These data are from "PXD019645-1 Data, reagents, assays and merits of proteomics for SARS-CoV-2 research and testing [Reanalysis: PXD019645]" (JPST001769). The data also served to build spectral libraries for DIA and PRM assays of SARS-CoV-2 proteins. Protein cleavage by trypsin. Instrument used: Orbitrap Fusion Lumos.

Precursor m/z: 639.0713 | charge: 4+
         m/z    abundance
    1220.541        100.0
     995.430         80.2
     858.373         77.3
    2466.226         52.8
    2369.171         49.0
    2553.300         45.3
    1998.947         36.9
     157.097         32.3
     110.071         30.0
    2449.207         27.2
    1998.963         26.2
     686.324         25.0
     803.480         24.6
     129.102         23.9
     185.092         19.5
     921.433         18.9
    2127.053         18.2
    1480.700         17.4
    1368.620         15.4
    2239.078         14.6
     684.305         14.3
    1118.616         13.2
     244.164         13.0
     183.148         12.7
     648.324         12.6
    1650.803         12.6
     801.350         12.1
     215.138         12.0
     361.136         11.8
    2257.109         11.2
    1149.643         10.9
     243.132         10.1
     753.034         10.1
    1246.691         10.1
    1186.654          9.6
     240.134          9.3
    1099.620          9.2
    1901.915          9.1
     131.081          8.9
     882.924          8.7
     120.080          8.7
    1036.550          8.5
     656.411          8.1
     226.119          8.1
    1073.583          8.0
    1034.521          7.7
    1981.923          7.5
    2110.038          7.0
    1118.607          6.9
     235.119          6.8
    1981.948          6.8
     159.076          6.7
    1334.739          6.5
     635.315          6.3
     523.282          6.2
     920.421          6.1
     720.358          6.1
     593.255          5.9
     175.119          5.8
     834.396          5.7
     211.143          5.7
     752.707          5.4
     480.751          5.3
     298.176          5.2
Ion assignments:
175.119 y1
686.324 y5
801.350 y6
858.373 y7
995.430 y8
1220.541 y10
684.305 y11++
1480.700 y12
1650.803 y14
882.924 y15++
1901.915 y16
1998.963 y17
2127.053 y18
752.707 y19+++
2369.171 y20
2466.226 y21
185.092 b2
298.176 b3
480.751 b9++
1073.583 b10
1186.654 b11
720.358 b19+++
1981.923 y17-NH3
2110.038 y18-NH3
2239.078 y19-NH3
2449.207 y21-NH3
157.097 a2
183.148 int PL-CO
211.143 int PL
215.138 int LE-CO
226.119 int PQ
235.119 int PH
243.132 int LE
110.071 immonium H
120.080 immonium F
Best match: SPLEKPHNGLLFPQHGDYQYGR (almost certain)
Modified residues: none; Molecular formula: C116H169N33O33; Precursor mass error: +0.0 ppm; Explained intensity: 67%; Bonds covered: 18 of 21; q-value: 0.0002